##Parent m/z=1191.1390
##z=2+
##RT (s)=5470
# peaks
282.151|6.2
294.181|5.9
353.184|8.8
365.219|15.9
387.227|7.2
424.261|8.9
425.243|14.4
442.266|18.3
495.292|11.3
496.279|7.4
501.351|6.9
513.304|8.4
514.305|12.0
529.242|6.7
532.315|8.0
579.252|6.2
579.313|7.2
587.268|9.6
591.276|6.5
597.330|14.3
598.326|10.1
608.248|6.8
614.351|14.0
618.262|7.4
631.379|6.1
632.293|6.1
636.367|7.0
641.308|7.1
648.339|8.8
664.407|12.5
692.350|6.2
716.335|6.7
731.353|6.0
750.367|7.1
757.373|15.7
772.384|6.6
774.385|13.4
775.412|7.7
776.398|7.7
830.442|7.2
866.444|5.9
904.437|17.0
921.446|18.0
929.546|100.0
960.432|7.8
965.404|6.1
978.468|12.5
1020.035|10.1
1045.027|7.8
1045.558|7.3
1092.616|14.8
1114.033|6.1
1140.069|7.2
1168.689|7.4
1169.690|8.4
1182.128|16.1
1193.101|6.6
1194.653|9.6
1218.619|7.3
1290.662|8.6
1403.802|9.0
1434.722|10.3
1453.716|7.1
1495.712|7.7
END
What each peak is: 294.181 y2 | 365.219 y3 | 664.407 y6 | 929.546 y9 | 1092.616 y10 | 597.330 y11++ | 1403.802 y13 | 1020.035 y19++ | 442.266 b4 | 513.304 b5 | 614.351 b6 | 774.385 b7 | 921.446 b8 | 978.468 b9 | 424.261 b4-H2O | 425.243 b4-NH3 | 495.292 b5-H2O | 496.279 b5-NH3 | 904.437 b8-NH3 | 1434.722 b13-H2O | 1182.128 parent-H2O++ | 353.184 PPAS internal
Possible sequences:
1) QTLVATC[Carbamidomethyl]FGPITYPPASVLAFK | 0.99
Modified residues: carbamidomethylation on C7
Calculated mass: 2380.2501 Da
Intensity explained: 53%
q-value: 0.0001
Precursor neutral mass: 2380.263 Da
Residues the ladder does not order: Q1-L3, P10-I11, P14-A16, S17-L19, F21-K22

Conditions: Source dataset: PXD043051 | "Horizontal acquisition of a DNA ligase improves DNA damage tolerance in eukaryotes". The sample material stems from Adineta vaga. Sample conditions: material: whole animal soluble protein extract. The protease here was trypsin. Note that the instrument was timsTOF Pro.